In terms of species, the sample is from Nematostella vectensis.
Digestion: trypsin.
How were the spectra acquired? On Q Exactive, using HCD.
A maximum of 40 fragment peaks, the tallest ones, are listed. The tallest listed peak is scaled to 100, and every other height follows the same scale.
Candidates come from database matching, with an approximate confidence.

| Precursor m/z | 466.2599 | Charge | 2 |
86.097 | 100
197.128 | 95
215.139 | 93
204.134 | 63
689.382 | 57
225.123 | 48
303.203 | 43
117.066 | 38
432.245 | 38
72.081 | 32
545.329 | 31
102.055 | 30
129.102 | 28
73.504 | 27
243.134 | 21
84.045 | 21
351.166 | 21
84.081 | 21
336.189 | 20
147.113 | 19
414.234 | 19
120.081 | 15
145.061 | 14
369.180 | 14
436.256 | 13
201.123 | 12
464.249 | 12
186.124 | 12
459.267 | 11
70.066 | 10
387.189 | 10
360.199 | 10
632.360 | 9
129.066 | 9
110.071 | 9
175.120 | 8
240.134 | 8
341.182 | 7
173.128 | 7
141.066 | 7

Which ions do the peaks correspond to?
y1 147.113
y2 204.134
y3 303.203
y4 432.245
y5 545.329
y6 632.360
y7 689.382
b2 243.134
b4 387.189
y1-H2O 129.102
y2-H2O 186.124
y4-H2O 414.234
y7-H2O²⁺ 336.189
b2-H2O 225.123
b4-H2O 369.180
a1 102.055
a2 215.139
GS-CO internal 117.066
GS internal 145.061
SL-CO internal 173.128
SL internal 201.123
immonium V 72.081
immonium E-H2O 84.045
immonium K-NH3 84.081
immonium L/I 86.097

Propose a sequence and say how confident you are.
ELGSLEVGK, probability 99%

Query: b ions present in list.
b2 and b4.

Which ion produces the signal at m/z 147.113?
The signal at m/z 147.113 corresponds to y1, namely the last residue (K), charge 1+.

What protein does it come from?
Amidohydrolase 3 domain-containing protein (NEMVEDRAFT_v1g202708, A7RVE1), residues 511 to 519 (shared; other genes: 2).